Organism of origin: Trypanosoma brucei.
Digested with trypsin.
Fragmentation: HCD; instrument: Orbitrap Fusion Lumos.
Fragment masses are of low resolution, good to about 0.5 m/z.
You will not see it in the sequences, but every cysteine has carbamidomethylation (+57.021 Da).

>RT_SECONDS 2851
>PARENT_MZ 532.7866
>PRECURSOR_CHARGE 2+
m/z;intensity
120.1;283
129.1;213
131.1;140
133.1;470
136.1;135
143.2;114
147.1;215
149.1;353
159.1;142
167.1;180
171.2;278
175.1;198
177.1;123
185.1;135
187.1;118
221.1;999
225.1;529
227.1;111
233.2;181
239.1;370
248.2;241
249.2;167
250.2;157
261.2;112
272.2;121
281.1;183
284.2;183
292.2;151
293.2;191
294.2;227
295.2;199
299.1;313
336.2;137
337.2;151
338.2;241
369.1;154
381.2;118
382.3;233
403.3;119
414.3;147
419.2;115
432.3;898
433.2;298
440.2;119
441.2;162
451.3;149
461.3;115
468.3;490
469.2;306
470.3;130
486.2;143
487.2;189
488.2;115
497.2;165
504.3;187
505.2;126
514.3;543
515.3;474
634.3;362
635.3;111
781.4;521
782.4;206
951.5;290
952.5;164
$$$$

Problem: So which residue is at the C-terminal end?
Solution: Lysine, K.

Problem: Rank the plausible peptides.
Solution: LGLFSDPSTK (confidence 99%)

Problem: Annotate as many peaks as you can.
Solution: Imm-F at 120.1 | y1-H2O+ at 129.1 | a2+ at 143.2 | y1+ at 147.1 | b2+ at 171.2 | y2+ at 248.2 | b3+ at 284.2 | a4+ at 403.3 | y4-H2O+ or b4-NH3+ at 414.3 | y4+ at 432.3 | y4+ M+1 at 433.2 | y6+ at 634.3 | y6+ M+1 at 635.3 | y7+ at 781.4 | y7+ M+1 at 782.4 | y9+ at 951.5 | y9+ M+1 at 952.5

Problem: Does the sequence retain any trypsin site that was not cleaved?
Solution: There are none.

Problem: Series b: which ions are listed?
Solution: b2 and b3.

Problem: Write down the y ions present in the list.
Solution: y1, y2, y4, y6, y7 and y9.

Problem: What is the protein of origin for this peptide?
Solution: tRNA pseudouridine synthase, putative (Tb11.01.1080, Q383Z8), residues 57 to 66.